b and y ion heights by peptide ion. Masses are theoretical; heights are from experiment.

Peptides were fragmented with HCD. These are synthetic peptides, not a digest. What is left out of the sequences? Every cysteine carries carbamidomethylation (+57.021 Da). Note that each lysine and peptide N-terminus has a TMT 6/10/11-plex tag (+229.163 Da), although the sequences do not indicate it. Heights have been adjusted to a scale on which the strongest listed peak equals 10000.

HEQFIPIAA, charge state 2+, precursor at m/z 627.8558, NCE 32
{161.09, 1100} <y(2)>
{274.18, 300} <y(3)>
{367.23, 600} <b(1)>
{371.23, 5400} <y(4)>
{386.20, 8301} <b(4)²⁺>
{442.75, 4600} <b(5)²⁺>
{484.31, 200} <y(5)>
{491.27, 2400} <b(6)²⁺>
{496.27, 800} <b(2)>
{547.81, 200} <b(7)²⁺>
{583.33, 100} <b(8)²⁺>
{624.33, 2300} <b(3)>
{771.40, 7202} <b(4)>
{884.48, 10000} <b(5)>
{981.54, 100} <b(6)>
{1094.62, 300} <b(7)>

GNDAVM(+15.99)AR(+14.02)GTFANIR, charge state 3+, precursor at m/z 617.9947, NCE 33
{175.12, 7300} <y(1)>
{287.19, 700} <b(1)>
{288.20, 600} <y(2)>
{401.23, 600} <b(2)>
{473.28, 700} <y(4)>
{510.29, 2000} <y(9)²⁺>
{516.26, 10000} <b(3)>
{566.29, 800} <b(9)²⁺>
{587.30, 7202} <b(4)>
{616.82, 1100} <b(10)²⁺>
{620.35, 2500} <y(5)>
{668.86, 6099} <y(12)²⁺>
{686.37, 5498} <b(5)>
{690.35, 1899} <b(11)²⁺>
{721.40, 1500} <y(6)>
{725.87, 2800} <b(12)²⁺>
{726.37, 1801} <y(13)²⁺>
{778.42, 6699} <y(7)>
{782.89, 7700} <b(13)²⁺>
{783.40, 5498} <y(14)²⁺>
{833.40, 1000} <b(6)>
{839.43, 2500} <b(14)²⁺>
{904.44, 1000} <b(7)>

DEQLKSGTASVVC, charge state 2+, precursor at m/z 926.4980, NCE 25
{179.05, 400} <y(1)>
{278.12, 300} <y(2)>
{345.20, 600} <b(1)>
{474.24, 300} <b(2)>
{580.34, 200} <b(6)²⁺>
{602.30, 200} <b(3)>
{608.85, 100} <b(7)²⁺>
{659.37, 400} <b(8)²⁺>
{694.89, 1100} <b(9)²⁺>
{715.38, 200} <b(4)>
{738.41, 1500} <b(10)²⁺>
{780.36, 100} <y(8)>
{787.94, 5898} <b(11)²⁺>
{837.48, 10000} <b(12)²⁺>
{1072.64, 200} <b(5)>
{1137.61, 100} <y(9)>

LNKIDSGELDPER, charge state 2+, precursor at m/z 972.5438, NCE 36
{175.12, 2000} <y(1)>
{343.25, 300} <b(1)>
{401.21, 10000} <y(3)>
{457.30, 200} <b(2)>
{629.33, 300} <y(5)>
{658.38, 200} <b(8)²⁺>
{714.93, 100} <b(9)²⁺>
{772.44, 1000} <b(10)²⁺>
{801.42, 100} <y(12)²⁺>
{814.56, 500} <b(3)>
{902.42, 1100} <y(8)>
{927.64, 300} <b(4)>
{1017.45, 100} <y(9)>
{1042.67, 1100} <b(5)>
{1315.76, 200} <b(8)>
{1543.87, 800} <b(10)>

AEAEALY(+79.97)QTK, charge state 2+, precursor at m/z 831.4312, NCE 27
{301.21, 5601} <b(1)>
{376.28, 7202} <y(1)>
{430.25, 9702} <b(2)>
{477.32, 4299} <y(2)>
{501.29, 5000} <b(3)>
{605.38, 2800} <y(3)>
{630.33, 10000} <b(4)>
{701.37, 5498} <b(5)>
{814.45, 5298} <b(6)>
{848.41, 3799} <y(4)>
{961.50, 3201} <y(5)>
{1032.53, 4600} <y(6)>
{1057.48, 1600} <b(7)>
{1161.58, 1300} <y(7)>
{1232.61, 2100} <y(8)>
{1361.66, 900} <y(9)>

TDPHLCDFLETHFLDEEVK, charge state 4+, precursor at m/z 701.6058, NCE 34
{331.22, 200} <b(1)>
{340.68, 700} <b(4)²⁺>
{376.28, 1400} <y(1)>
{446.24, 10000} <b(2)>
{475.34, 1100} <y(2)>
{534.75, 400} <b(7)²⁺>
{543.30, 600} <b(3)>
{565.94, 200} <b(12)³⁺>
{604.39, 800} <y(3)>
{608.29, 300} <b(8)²⁺>
{623.34, 400} <y(8)²⁺>
{664.83, 400} <b(9)²⁺>
{673.86, 500} <y(9)²⁺>
{680.36, 200} <b(4)>
{729.35, 700} <b(10)²⁺>
{733.43, 1300} <y(4)>
{754.38, 500} <y(16)³⁺>
{779.87, 400} <b(11)²⁺>
{786.73, 700} <y(17)³⁺>
{794.92, 300} <y(11)²⁺>
{848.46, 2200} <y(5)>
{868.46, 400} <y(12)²⁺>
{925.97, 100} <y(13)²⁺>
{961.54, 1700} <y(6)>
{1005.99, 600} <y(14)²⁺>
{1062.53, 1000} <y(15)²⁺>
{1108.61, 1100} <y(7)>
{1346.72, 100} <y(9)>